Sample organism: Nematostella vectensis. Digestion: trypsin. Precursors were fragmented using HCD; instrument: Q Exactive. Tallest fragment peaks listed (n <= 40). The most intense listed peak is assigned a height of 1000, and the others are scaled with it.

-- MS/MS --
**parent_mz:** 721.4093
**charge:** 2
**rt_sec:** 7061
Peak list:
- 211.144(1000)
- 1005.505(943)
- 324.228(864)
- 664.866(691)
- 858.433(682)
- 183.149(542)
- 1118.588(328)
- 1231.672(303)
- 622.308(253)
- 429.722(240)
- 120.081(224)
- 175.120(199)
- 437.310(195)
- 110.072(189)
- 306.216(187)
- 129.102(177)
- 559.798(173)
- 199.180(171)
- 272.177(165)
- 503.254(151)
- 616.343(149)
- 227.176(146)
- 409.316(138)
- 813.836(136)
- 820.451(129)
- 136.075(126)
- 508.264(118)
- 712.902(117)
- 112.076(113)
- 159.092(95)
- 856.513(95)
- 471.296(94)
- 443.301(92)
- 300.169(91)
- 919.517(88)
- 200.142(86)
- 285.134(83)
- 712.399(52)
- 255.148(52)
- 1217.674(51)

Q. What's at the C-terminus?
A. Arginine, symbol R.

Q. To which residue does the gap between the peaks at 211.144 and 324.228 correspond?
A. A gap of 113.084 fits leucine or isoleucine (L/I), residue mass 113.084.

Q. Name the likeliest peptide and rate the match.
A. LPLIFHVNWFR 99%

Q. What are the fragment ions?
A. b2 at 211.144, y7 at 1005.505, b3 at 324.228, y10^2 at 664.866, y6 at 858.433, a2 at 183.149, y8 at 1118.588, y9 at 1231.672, y4 at 622.308, y6^2 at 429.722, F immonium at 120.081, y1 at 175.120, b4 at 437.310, H immonium at 110.072, b3-H2O at 306.216, y8^2 at 559.798, LI-CO internal at 199.180, y7^2 at 503.254, y9^2 at 616.343, LI internal at 227.176, a4 at 409.316, y3 at 508.264, prec-NH3^2 at 712.902, W immonium at 159.092, PLIF internal at 471.296, FH internal at 285.134, prec-H2O^2 at 712.399